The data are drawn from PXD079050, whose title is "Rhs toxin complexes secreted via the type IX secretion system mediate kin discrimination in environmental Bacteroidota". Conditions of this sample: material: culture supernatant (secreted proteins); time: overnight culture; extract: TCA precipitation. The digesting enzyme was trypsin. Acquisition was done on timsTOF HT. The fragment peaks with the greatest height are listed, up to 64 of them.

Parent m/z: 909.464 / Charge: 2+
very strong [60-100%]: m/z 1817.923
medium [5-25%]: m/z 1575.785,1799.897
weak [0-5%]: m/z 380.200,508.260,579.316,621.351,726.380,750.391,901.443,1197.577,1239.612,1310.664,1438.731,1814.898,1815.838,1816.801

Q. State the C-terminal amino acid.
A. K, that is, lysine.

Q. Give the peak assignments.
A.
mz,ion
579.316,y5
726.380,y6
1197.577,y10
1310.664,y11
1438.731,y12
1575.785,y13
380.200,b3
508.260,b4
621.351,b5
750.391,b6
1239.612,b10
1817.923,p

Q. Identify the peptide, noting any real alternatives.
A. NKHQIENEVFPSTFK
Assignment confidence: 0.99

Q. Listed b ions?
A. b3, b4, b5, b6 and b10.

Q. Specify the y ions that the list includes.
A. y5, y6, y10, y11, y12 and y13.

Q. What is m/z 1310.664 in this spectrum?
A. At m/z 1310.664: y11, corresponding to the last 11 residues (IENEVFPSTFK), charge 1+.